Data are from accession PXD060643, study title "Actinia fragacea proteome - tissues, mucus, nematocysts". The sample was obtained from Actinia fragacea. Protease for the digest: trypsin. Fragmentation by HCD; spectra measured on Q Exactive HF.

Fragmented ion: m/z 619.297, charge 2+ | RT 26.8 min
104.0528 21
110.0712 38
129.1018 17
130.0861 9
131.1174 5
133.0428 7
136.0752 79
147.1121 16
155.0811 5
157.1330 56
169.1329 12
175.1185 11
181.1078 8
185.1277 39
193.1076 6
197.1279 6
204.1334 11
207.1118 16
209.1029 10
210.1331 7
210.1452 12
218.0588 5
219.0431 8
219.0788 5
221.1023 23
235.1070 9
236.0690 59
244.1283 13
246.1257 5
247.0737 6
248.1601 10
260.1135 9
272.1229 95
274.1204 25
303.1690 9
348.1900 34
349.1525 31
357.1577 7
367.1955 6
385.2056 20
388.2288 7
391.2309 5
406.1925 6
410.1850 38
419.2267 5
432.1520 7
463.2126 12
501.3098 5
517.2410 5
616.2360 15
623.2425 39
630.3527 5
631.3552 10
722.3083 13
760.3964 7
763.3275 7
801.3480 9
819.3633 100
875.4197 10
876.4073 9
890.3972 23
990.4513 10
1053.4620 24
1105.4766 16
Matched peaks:
y1 +K	147.1121
y2 +G	204.1334
y4 +SD	406.1925
y5 +G	463.2126
y6 +C(cam)	623.2425
y7 +V	722.3083
y8 +P	819.3633
y8 2+	410.1850
y9 +A	890.3972
y10 +Y	1053.4620
b2 +AI	185.1277
b3 +Y	348.1900
b4 +A	419.2267
y1-H2O	129.1018
y1-NH3	130.0861
y8-H2O	801.3480
a2	157.1330
a4	391.2309
int PV-CO	169.1329
int PV	197.1279
int YA-CO	207.1118
int C(cam)G	218.0588
int YA	235.1070
int PVC(cam)	357.1577
int PVC(cam)GSD	616.2360
imm. C(cam)	133.0428
imm. Y	136.0752
Best match: AIYAPVC(cam)GSDGK [99%]
Modifications: carbamidomethylation on C7; Formula: C53H84N14O18S; Matched intensity: 53%; Source protein: Neurogenic locus notch homolog protein 1-like isoform X1 (LOC116305499, A0A6P8IW82); Observed mass: 1236.579 Da; Termini: one end was not made by the enzyme; Residues the ladder does not order: A1-I2, S9-D10